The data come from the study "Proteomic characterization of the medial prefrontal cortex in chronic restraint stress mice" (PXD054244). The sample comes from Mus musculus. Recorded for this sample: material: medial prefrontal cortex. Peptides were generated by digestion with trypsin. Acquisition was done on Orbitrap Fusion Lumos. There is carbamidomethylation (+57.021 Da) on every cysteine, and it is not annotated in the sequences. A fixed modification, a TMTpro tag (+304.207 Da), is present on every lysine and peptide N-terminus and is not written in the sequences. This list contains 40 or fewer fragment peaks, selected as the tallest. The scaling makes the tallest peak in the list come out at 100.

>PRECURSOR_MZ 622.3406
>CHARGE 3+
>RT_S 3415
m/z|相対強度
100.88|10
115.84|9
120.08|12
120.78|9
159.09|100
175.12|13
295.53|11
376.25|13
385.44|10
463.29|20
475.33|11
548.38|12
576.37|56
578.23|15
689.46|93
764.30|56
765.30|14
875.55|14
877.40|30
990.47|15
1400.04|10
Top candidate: ASILWLIGENCER
Match confidence: very high, 99%
Modified residues: only the fixed ones
Matched intensity: 82%
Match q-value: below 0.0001
From protein: AP-3 complex subunit beta-1 (Ap3b1, Q9Z1T1)
Location: 498-510
Order taken from the database: G8-E9, N10-E12
Interpreted peaks: {"159.09": "immonium W", "175.12": "y1", "376.25": "b1", "463.29": "b2", "548.38": "a3", "576.37": "b3", "578.23": "y4", "689.46": "b4", "764.30": "y6", "875.55": "b5", "877.40": "y7", "990.47": "y8"}